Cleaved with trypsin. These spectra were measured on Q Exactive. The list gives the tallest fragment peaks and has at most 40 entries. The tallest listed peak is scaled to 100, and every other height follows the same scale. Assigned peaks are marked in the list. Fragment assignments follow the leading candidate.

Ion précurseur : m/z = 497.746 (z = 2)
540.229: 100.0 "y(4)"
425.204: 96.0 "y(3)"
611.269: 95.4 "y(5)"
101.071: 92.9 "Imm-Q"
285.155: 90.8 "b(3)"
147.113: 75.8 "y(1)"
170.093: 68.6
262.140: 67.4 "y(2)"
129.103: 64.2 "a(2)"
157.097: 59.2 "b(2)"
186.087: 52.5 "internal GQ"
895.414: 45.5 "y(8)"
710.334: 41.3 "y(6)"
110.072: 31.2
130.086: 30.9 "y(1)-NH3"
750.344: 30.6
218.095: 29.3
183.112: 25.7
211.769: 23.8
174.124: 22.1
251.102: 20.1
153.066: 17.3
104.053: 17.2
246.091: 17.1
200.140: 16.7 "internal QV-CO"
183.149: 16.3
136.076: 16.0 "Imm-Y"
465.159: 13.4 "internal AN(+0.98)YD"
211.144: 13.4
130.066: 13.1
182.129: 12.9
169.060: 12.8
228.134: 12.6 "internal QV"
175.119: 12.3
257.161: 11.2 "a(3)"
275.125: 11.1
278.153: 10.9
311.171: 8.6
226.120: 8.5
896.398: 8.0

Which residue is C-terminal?
K (lysine).

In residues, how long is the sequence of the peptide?
9 residues long.

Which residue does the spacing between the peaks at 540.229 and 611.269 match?
The residue matching the gap of 71.040 is alanine (A), residue mass 71.037.

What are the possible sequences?
VGQVAN(+0.98)YDK (confident)

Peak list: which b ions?
b2 and b3.

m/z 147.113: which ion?
m/z 147.113 = y(1); the last residue (K), charge 1+.

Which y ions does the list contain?
y1, y2, y3, y4, y5, y6 and y8.

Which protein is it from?
DNA-directed RNA polymerase subunit alpha (rpoA, P20429), residues 185 to 193.